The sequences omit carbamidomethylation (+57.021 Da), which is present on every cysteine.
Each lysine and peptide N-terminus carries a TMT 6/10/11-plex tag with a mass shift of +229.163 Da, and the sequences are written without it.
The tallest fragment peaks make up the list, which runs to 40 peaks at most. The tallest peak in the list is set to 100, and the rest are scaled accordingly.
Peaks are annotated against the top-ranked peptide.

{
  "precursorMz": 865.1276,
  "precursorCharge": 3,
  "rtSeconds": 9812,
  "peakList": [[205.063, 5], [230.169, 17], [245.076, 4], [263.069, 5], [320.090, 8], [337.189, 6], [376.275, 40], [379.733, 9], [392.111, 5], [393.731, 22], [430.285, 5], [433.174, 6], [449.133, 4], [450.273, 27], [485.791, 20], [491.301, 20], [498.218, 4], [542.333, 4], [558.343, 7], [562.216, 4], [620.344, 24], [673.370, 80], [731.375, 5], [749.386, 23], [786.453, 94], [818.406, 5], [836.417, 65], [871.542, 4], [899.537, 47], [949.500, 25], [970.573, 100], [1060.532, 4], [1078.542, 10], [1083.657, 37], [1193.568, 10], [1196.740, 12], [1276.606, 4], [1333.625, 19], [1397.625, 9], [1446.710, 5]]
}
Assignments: y1 = 376.275, y2 = 491.301, y3 = 620.344, y4 = 749.386, y5 = 836.417, y6 = 949.500, y7 = 1078.542, y8 = 1193.568, y10 = 1397.625, b2 = 430.285, b3 = 558.343, b4 = 673.370, b5 = 786.453, b6 = 899.537, b7 = 970.573, b8 = 1083.657, b9 = 1196.740, y4-H2O = 731.375, y5-H2O = 818.406, y7-H2O = 1060.532, y9-CH4SO = 1276.606, y10-CH4SO = 1333.625, y11-CH4SO = 1446.710, a6 = 871.542, internal-GM[Oxidation] = 205.063, internal-DE = 245.076, internal-M[Oxidation]D = 263.069, internal-GM[Oxidation]D = 320.090, internal-M[Oxidation]DE = 392.111, internal-LGM[Oxidation]D = 433.174, internal-GM[Oxidation]DE = 449.133, intact tag = 230.169
Call: SLQDIIAILGM[Oxidation]DELSEEDK
Confidence: 99%
Alternatives: none
Theoretical neutral mass: 2592.3610 Da; Error: -0.0 ppm; Matched intensity: 88%; Cleavages seen: 16 of 18; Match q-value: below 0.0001; Measured neutral mass: 2592.361 Da; Order not fixed by the main ion series: S1-L2, G10-M11

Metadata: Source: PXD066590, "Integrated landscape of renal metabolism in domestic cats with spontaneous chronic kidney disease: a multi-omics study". Sample origin: Felis catus. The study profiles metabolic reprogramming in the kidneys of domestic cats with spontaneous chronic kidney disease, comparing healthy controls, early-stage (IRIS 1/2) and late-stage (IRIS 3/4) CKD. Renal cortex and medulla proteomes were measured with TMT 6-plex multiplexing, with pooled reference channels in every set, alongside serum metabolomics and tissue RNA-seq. Sample conditions: material: kidney cortex. Proteins were digested with trypsin. Acquired on Orbitrap Fusion Lumos.